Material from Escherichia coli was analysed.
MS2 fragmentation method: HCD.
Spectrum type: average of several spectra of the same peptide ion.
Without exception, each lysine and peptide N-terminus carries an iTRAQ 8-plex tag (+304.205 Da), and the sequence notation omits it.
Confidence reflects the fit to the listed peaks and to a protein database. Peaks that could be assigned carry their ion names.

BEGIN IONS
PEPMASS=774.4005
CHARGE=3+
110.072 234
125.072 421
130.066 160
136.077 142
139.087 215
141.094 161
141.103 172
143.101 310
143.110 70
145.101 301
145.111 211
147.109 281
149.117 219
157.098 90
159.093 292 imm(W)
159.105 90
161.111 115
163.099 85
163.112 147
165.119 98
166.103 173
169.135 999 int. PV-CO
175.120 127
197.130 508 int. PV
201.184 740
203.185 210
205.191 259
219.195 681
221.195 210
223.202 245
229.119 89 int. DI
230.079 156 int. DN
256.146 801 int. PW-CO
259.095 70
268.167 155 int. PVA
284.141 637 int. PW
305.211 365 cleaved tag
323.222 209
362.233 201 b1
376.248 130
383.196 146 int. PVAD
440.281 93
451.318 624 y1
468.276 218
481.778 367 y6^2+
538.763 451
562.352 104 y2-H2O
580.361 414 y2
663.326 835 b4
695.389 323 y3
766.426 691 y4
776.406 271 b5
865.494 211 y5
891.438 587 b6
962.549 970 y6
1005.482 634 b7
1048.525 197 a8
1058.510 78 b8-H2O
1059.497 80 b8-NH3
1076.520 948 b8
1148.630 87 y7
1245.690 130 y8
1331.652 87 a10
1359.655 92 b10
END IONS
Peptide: GEGDIDNAPWPVADEK (secure, 99%)
PTMs: only the fixed ones
Elemental formula: C88[13C]14H157N25[15N]2O34
Calculated monoisotopic mass: 2320.1797 Da
Bond coverage: 13 of 15
From protein: Leucine--tRNA ligase (leuS, P07813)